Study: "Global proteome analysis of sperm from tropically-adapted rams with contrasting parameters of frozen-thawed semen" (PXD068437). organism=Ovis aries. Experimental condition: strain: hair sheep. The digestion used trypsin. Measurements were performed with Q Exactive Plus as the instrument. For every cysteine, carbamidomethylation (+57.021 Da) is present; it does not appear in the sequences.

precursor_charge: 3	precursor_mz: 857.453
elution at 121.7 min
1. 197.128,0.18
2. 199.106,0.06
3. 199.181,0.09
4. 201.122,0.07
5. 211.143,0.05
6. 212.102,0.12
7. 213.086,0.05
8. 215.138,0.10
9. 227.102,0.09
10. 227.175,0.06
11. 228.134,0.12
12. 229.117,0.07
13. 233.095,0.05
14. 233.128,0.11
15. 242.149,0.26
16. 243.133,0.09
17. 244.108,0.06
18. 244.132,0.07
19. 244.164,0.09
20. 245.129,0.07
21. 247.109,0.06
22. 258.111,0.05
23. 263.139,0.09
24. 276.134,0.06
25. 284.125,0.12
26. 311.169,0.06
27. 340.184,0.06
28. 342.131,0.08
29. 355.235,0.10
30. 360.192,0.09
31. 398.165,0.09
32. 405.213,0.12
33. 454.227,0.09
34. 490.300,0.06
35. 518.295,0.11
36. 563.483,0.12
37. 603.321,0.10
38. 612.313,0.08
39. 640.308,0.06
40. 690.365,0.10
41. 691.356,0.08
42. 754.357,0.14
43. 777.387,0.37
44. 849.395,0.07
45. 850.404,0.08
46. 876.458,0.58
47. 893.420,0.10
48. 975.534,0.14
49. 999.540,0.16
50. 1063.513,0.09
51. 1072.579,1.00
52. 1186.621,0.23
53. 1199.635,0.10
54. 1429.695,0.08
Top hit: AGILYINPADLGWNPVVSSWIER
Confidence: 99%
Molecular formula: C120H180N30O33; Theoretical neutral mass: 2569.3329 Da; Matched intensity: 65%
Peak identities: y9 at 1072.579; y7 at 876.458; y6 at 777.387; b3 at 242.149; y10 at 1186.621; internal PV at 197.128; y8 at 975.534; internal NP at 212.102; internal IN at 228.134; internal PAD at 284.125; b5 at 518.295; b4 at 355.235; internal IE-CO at 215.138; y4 at 603.321; y5 at 690.365; internal PADLG at 454.227; internal NPAD at 398.165; internal IE at 243.133; internal IL-CO at 199.181; internal DL at 229.117; internal DL-CO at 201.122; internal NPV at 311.169; internal GW at 244.108; internal PADLGW at 640.308; internal IL at 227.175; a5 at 490.300